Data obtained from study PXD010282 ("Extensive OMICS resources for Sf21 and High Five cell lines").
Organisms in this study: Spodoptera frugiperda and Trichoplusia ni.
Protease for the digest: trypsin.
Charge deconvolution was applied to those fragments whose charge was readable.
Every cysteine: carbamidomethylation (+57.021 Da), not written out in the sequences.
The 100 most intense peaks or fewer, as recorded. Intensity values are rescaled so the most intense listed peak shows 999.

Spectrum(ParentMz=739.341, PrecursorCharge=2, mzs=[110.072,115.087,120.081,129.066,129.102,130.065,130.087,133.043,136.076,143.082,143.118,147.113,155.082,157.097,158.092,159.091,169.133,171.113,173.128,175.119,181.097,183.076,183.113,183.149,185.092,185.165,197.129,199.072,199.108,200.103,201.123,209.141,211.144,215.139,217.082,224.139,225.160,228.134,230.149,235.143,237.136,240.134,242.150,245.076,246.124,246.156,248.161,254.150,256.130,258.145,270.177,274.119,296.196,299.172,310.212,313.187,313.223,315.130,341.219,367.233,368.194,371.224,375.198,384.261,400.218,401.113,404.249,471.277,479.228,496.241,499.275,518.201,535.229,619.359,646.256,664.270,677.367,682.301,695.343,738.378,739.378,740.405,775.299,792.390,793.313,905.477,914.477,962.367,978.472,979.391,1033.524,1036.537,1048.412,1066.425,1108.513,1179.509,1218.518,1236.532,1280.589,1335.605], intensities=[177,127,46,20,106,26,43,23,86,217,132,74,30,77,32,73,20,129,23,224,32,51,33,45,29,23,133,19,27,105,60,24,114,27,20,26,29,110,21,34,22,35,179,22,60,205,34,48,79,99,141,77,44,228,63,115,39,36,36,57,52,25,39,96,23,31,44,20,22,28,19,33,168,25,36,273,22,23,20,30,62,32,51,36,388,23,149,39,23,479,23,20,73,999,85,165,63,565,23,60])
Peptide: AAVGLSWEECEAR
Match confidence: high, 99%
Modified residues: only the fixed ones
Chemical formula: C62H96N18O22S
Explained intensity: 66%
Bond coverage: 11 of 12
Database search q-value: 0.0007
Stretches of unproven order: none
Marked peaks: 175.119 y1 | 246.156 y2 | 375.198 y3 | 535.229 y4 | 664.270 y5 | 793.313 y6 | 979.391 y7 | 1066.425 y8 | 1179.509 y9 | 1236.532 y10 | 1335.605 y11 | 143.082 b2 | 242.150 b3 | 299.172 b4 | 158.092 y1-NH3 | 518.201 y4-NH3 | 646.256 y5-H2O | 775.299 y6-H2O | 962.367 y7-NH3 | 1048.412 y8-H2O | 1218.518 y10-H2O | 224.139 b3-H2O | 115.087 a2 | 129.102 internal-VG-CO | 143.118 internal-AV-CO | 157.097 internal-VG | 171.113 internal-AV | 173.128 internal-LS-CO | 183.113 internal-LS-H2O | 201.123 internal-LS | 228.134 internal-AVG | 240.134 internal-GLS-H2O | 246.124 internal-SW-CO | 258.145 internal-GLS | 274.119 internal-SW | 341.219 internal-AVGL | 133.043 Imm-C(cam) | 159.091 Imm-W